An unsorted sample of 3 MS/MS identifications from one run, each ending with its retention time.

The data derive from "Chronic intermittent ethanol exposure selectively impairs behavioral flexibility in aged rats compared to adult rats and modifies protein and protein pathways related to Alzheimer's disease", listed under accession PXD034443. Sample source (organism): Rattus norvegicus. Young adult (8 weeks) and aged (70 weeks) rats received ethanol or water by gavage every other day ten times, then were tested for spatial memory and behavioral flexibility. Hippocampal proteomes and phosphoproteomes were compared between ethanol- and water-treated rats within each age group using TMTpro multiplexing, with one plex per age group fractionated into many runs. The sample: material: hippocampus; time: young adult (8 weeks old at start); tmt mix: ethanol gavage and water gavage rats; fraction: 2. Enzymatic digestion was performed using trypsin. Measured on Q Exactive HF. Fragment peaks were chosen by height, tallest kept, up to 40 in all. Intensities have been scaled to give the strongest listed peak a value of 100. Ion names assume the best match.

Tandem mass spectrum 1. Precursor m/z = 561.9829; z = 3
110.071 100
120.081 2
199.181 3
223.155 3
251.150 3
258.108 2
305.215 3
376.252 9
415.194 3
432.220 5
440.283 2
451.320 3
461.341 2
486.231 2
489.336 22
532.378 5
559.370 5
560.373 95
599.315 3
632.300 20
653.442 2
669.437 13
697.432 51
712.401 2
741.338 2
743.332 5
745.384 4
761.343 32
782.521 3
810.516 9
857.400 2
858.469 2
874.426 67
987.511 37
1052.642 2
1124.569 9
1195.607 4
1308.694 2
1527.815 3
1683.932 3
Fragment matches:
ion	m/z
imm H	110.071
HL-CO internal	223.155
HL internal	251.150
y2-H2O	258.108
tag ion	305.215
b1	376.252
y3-NH3	415.194
y3	432.220
a2	461.341
EAER internal	486.231
b2	489.336
a3	532.378
b3	560.373
y5	632.300
a4	669.437
b4	697.432
y6-H2O	743.332
y6	761.343
a5	782.521
b5	810.516
y7-NH3	857.400
y7	874.426
y8	987.511
b7	1052.642
y9	1124.569
y10	1195.607
y11	1308.694
precursor	1683.932
Suggested sequence: (+304.21)-ALAHLLEAERQE
Estimated confidence: very strong, 99%
Recorded at 70.8 min

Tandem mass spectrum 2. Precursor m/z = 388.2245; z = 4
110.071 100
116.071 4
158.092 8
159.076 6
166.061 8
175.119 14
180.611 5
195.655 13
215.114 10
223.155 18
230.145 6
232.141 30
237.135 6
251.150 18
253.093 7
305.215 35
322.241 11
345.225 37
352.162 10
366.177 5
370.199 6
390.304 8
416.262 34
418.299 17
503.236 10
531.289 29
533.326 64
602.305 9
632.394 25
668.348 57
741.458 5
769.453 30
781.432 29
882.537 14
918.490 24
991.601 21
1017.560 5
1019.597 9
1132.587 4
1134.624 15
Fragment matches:
ion	m/z
imm H	110.071
y1-NH3	158.092
y1	175.119
y2-NH3	215.114
HL-CO internal	223.155
y2	232.141
VH internal	237.135
HL internal	251.150
HD internal	253.093
tag ion	305.215
y3	345.225
DVH internal	352.162
LHD internal	366.177
a1	390.304
y4	416.262
b1	418.299
HLHD internal	503.236
y5	531.289
b2	533.326
b3	632.394
y6	668.348
a4	741.458
b4	769.453
y7	781.432
b5	882.537
y8	918.490
a6	991.601
y9	1017.560
b6	1019.597
y10	1132.587
b7	1134.624
Suggested sequence: (+304.21)-IDVHLHDALGR
Estimated confidence: very strong, 99%
Recorded at 54.8 min

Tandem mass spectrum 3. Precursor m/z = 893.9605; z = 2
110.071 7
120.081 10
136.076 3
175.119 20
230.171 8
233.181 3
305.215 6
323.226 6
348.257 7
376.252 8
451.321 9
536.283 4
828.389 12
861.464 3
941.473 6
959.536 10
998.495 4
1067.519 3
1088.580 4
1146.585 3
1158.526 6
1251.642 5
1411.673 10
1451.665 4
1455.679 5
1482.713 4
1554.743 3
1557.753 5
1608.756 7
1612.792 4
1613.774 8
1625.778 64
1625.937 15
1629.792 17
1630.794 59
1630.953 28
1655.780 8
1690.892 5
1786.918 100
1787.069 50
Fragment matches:
ion	m/z
imm Y	136.076
y1	175.119
tag ion	305.215
a1	348.257
b1	376.252
b2	536.283
b4	828.389
b5	941.473
y8	959.536
b6	998.495
y9	1088.580
b7	1158.526
y10	1251.642
y11	1411.673
b11	1612.792
precursor	1786.918
Suggested sequence: (+304.21)-AC(+57.02)YELGC(+57.02)LLLDR
Estimated confidence: very strong, 99%
Recorded at 96.0 min